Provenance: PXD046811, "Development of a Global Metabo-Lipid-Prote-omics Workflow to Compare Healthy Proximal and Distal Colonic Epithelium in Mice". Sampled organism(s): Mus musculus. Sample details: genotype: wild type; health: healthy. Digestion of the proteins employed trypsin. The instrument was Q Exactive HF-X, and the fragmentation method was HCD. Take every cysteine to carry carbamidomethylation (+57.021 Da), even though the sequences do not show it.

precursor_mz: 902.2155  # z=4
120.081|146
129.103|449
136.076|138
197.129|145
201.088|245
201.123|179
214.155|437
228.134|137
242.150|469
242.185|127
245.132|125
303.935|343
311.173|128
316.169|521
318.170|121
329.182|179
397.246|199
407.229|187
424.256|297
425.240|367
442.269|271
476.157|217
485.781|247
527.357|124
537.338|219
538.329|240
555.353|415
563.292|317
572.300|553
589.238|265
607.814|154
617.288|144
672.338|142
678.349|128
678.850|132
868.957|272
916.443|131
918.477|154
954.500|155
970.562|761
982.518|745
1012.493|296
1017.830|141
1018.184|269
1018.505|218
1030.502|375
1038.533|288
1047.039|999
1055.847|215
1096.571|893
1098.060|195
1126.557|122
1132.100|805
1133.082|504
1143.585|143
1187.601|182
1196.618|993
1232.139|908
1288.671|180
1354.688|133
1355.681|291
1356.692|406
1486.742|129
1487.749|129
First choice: QLSLISGCGNLAEAVEGAVHIQECVPENLELKK (prob. 99%)
PTMs: only the fixed ones
Calculated monoisotopic mass: 3604.8229 Da
Precursor error: +2.8 ppm
Cleavages seen: 16 of 32
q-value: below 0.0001
Protein match: Lambda-crystallin homolog (Cryl1, Q99KP3)
Protein positions: 71-103
Explained peaks: 129.103 -> y1-H2O; 197.129 -> int. VP; 201.088 -> int. AE; 201.123 -> int. LS; 214.155 -> a2; 228.134 -> int. NL; 242.150 -> b2; 242.185 -> int. LK; 311.173 -> b3-H2O; 329.182 -> b3; 424.256 -> b4-H2O; 425.240 -> b4-NH3; 442.269 -> b4; 485.781 -> y8++; 527.357 -> a5; 537.338 -> b5-H2O; 538.329 -> b5-NH3; 555.353 -> b5; 868.957 -> y14++; 916.443 -> b9; 918.477 -> y15++; 970.562 -> y8; 982.518 -> y17++; 1012.493 -> b10-H2O; 1017.830 -> y28+++; 1030.502 -> b10; 1038.533 -> y18-NH3++; 1047.039 -> y18++; 1096.571 -> y19++; 1126.557 -> b11-NH3; 1132.100 -> y20++; 1143.585 -> b11; 1187.601 -> y21-H2O++; 1196.618 -> y21++; 1232.139 -> y22++; 1288.671 -> y23++; 1486.742 -> y12; 1487.749 -> y12 isotope